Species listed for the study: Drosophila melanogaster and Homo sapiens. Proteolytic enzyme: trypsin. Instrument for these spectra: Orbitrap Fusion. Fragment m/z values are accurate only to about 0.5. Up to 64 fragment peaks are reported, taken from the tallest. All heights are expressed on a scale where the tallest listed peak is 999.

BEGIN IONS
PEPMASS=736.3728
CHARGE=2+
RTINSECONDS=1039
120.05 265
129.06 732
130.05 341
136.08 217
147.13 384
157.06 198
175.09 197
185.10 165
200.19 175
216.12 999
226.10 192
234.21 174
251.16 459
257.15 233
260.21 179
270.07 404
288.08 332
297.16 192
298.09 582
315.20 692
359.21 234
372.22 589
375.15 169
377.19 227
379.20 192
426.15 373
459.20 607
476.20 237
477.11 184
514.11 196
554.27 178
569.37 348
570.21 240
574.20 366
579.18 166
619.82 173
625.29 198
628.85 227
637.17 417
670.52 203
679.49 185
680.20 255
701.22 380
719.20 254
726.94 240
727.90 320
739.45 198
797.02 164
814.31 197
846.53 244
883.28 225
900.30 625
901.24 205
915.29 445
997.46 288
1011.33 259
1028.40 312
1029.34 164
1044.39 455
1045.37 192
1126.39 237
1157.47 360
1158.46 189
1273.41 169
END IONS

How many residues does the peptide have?
The peptide has 13 residues.

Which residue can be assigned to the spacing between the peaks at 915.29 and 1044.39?
The separation is 129.10, consistent with glutamate (E) at residue mass 129.04.

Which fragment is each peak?
147.13 = y(1), 234.21 = y(2), 701.22 = y(6), 814.31 = y(7), 915.29 = y(8), 1044.39 = y(9), 1157.47 = y(10), 579.18 = y(10)^2, 628.85 = y(11)^2, 216.12 = b(2), 315.20 = b(3), 129.06 = y(1)-H2O, 297.16 = b(3)-H2O, 298.09 = b(3)-NH3, 619.82 = b(11)^2 or y(11)-H2O^2, 1045.37 = y(9) isotope, 1158.46 = y(10) isotope

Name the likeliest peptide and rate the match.
TNVLETLSENHSK
Estimated confidence: almost certain